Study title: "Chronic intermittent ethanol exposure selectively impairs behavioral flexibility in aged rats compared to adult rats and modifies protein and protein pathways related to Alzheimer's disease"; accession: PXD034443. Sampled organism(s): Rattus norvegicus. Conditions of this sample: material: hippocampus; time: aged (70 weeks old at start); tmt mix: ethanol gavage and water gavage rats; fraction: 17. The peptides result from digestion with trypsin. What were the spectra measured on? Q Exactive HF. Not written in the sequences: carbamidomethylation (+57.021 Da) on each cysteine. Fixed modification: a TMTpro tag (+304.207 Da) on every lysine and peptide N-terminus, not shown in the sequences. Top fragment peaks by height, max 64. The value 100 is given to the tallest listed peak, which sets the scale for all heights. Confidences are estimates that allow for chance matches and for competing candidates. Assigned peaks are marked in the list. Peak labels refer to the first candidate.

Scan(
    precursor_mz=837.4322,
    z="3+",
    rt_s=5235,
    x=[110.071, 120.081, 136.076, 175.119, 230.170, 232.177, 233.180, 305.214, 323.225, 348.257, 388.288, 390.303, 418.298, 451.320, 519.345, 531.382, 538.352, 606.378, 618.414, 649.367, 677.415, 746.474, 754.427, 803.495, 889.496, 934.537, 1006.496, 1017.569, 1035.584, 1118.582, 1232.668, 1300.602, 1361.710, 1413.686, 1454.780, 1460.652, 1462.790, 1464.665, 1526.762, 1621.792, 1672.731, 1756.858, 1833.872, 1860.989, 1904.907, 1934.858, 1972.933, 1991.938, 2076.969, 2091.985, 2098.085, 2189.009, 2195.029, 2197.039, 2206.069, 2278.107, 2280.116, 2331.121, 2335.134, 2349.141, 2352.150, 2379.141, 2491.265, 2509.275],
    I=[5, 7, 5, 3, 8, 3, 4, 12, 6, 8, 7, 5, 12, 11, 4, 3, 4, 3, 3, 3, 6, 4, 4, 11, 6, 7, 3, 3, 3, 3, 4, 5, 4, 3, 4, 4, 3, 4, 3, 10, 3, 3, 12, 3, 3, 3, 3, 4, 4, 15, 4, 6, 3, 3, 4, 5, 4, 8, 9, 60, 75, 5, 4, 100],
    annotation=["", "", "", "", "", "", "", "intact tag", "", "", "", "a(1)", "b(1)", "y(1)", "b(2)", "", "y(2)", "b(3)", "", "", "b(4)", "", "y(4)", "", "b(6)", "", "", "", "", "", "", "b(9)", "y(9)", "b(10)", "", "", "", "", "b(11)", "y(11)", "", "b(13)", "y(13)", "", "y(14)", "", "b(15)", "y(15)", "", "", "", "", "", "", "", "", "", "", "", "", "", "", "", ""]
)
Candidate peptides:
1. ITSAPDMEEILTESESK with a sodium ion in place of a proton (+21.982 Da); the site is not settled - probable
Protein's organism: Rattus norvegicus
Measured neutral mass: 2509.275 Da